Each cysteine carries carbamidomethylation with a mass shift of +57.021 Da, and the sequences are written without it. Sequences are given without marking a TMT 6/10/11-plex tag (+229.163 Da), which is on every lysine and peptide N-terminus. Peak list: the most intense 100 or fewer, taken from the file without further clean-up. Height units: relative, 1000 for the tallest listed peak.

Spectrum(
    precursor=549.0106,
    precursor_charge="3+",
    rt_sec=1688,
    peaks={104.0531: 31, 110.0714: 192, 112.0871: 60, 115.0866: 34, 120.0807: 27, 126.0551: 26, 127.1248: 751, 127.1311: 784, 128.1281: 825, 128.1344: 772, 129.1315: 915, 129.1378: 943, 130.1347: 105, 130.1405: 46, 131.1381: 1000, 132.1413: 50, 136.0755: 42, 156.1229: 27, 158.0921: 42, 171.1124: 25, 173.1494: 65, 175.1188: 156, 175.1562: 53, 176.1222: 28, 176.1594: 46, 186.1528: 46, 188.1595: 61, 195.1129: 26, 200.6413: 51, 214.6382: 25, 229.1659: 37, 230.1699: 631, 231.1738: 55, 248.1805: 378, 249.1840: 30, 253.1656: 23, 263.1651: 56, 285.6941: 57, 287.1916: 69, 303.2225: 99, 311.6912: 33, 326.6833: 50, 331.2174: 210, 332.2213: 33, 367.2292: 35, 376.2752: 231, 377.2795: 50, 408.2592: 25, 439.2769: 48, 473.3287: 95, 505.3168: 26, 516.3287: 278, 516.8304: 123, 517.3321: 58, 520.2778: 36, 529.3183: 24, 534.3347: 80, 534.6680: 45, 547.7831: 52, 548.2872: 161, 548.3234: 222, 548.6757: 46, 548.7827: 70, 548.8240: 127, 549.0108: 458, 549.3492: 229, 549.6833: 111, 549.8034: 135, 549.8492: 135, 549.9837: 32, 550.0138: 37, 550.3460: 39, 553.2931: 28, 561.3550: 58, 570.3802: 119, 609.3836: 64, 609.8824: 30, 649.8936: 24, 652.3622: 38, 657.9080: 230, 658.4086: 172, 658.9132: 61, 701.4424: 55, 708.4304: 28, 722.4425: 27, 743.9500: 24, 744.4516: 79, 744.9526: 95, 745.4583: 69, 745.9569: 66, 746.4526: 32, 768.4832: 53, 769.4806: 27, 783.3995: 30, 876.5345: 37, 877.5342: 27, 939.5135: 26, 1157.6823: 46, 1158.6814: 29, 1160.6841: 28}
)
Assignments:
y1 376.2752
y2 473.3287
y3 570.3802
y3(2+) 285.6941
y5 768.4832
y9(2+) 609.3836
y10(2+) 657.9080
b1 331.2174
b6(2+) 439.2769
b8-H2O(2+) 529.3183
a1 303.2225
precursor(3+) 549.0108
Imm-R-NH3 112.0871
tag ion 230.1699
tag reporter 127.1248
tag reporter 127.1311
tag reporter 128.1281
tag reporter 128.1344
tag reporter 129.1315
tag reporter 129.1378
tag reporter 130.1347
tag reporter 130.1405
tag reporter 131.1381
tag reporter 13C 132.1413
tag ion 13C 231.1738
b1 13C 332.2213
y1 13C 377.2795
precursor(3+) 13C 549.3492
precursor(3+) 13C2 549.6833
y9(2+) 13C 609.8824
y10(2+) 13C 658.4086
y10(2+) 13C2 658.9132
y5 13C 769.4806
Peptide call: TPPPVRPTPPK - 0.99
Mods: only the fixed ones | Theoretical neutral mass: 1644.0129 Da | Mass error: -1.8 ppm | Bonds covered: 6 of 10 | Protein: Osteoclast-stimulating factor 1 (sh3d21, A0A669F5W7) | Precursor neutral mass: 1644.010 Da | Residues whose order the peaks leave open: P3-R6, P7-T8

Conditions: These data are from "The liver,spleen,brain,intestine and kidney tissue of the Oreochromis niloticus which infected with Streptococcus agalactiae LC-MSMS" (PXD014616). The specimen is from Oreochromis niloticus niloticus. Nile tilapia were infected with a virulent Streptococcus agalactiae strain (HN016) or its attenuated passage-derived strain (YM001), alongside uninfected controls, to study how the pathogen causes acute meningitis. Host tissues were analysed by TMT-labelled quantitative proteomics with high-pH peptide fractionation. The sample: fraction: 10. Digestion: trypsin. Which instrument and fragmentation? Q Exactive and HCD.